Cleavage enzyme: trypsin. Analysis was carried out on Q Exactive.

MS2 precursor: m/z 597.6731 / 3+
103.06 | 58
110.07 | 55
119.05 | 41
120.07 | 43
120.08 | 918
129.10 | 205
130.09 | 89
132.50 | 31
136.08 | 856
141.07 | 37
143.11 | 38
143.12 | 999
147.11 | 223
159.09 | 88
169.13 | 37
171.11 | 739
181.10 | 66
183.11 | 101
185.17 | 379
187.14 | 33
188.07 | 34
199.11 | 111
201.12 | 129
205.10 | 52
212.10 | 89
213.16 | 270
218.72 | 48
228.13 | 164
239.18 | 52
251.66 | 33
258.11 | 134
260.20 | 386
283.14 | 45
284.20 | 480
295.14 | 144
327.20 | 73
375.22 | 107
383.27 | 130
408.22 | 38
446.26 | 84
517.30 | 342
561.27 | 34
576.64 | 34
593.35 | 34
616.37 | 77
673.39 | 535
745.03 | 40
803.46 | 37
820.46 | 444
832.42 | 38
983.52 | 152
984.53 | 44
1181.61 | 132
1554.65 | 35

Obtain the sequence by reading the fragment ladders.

Precursor m/z 597.6731 at 3+ works out to 1789.997 Da neutral mass.

Take water plus a proton (19.018) as the start and read the y series from the C-terminus:
y1 147.11: +128.09 = K
y2 260.20: +113.09 = L/I
y3 375.22: +115.02 = D
y4 446.26: +71.04 = A
y5 517.30: +71.04 = A
y6 616.37: +99.07 = V
y7 673.39: +57.02 = G
y8 820.46: +147.07 = F
y9 983.52: +163.06 = Y
Difference between MH+ and the last y ion: 807.48 = a gap, not read here

b series | from N-terminus | start H+ (1.007):
b2 171.11: +170.10 = perhaps A + V, or G + L/I (order unknown)
b3 284.20: +113.09 = L/I
b4 383.27: +99.07 = V

Joining the ladders at b 383.27 and y 983.52: 425.22 = a gap, not read here

Partial sequence: [170.10]LV[425.22]YFGVAADLK. Mass does not tell L from I, so L stands for either.

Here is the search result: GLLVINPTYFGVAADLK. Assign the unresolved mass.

170.10: GL, 170.106 by calculation
425.22: INPT, 425.227 by calculation
Peptide mass: 1789.998 Da (calculated).

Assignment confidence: confident, 99%
Peak identities: 143.12: a2+, 120.08: F immonium, 136.08: Y immonium, 171.11: b2+, 673.39: y7+, 284.20: b3+, 820.46: y8+, 260.20: y2+, 185.17: internal-LV-CO, 517.30: y5+, 213.16: internal-LV, 147.11: y1+, 129.10: y1-H2O+, 228.13: internal-IN, 983.52: y9+, 258.11: internal-AAD, 383.27: b4+, 199.11: internal-PT, 375.22: y3+, 130.09: y1-NH3+, 212.10: internal-NP, 446.26: y4+, 616.37: y6+, 327.20: internal-VIN, 181.10: internal-PT-H2O, 205.10: internal-FG